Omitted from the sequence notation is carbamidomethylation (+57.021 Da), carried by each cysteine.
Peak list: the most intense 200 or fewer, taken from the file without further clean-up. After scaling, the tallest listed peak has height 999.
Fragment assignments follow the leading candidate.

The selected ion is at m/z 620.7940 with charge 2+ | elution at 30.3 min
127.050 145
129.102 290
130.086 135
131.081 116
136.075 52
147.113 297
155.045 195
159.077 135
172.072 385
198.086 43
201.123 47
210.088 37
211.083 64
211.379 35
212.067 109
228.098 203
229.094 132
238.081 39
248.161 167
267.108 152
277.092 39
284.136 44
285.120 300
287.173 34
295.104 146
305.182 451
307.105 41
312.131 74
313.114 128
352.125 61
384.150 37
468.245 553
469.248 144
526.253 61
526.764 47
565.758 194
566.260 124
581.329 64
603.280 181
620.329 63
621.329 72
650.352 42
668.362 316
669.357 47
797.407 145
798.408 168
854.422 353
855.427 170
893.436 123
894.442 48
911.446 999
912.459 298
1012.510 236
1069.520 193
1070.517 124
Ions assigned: y1-18 = 129.102, y1-17 = 130.086, int(GT-28) = 131.081, imm(Y) = 136.075, y1 = 147.113, b2-17 = 155.045, int(GT) = 159.077, b2 = 172.072, int(SI) = 201.123, b3-18 = 211.083, b3-17 = 212.067, b3 = 229.094, y2 = 248.161, y3-18 = 287.173, y3 = 305.182, b4-18 = 312.131, b4-17 = 313.114, y4 = 468.245, y4 M+1 = 469.248, y11-18^2 = 526.253, y5 = 581.329, y6-18 = 650.352, y6 = 668.362, y7 = 797.407, y8 = 854.422, y8 M+1 = 855.427, y9-18 = 893.436, y9-18 M+1 = 894.442, y9 = 911.446, y11 = 1069.520, y11 M+1 = 1070.517
Sequences that fit:
1. GNGTGGESIYGTK - 99%
Modifications: none | Explained intensity: 69% | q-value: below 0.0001 | Protein: Peptidyl-prolyl cis-trans isomerase (LOC101251734, A0A3Q7IQ99) | Position in protein: 78-90 | Protein's organism: Solanum lycopersicum | Residues the ladder does not order: G1-N2

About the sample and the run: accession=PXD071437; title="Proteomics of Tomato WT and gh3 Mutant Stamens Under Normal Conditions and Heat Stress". The sample was sourced from Solanum lycopersicum. The sample: strain: Micro-Tom; material: stamens from 10 mm floral buds. Digest: trypsin. Instrument used: Q Exactive.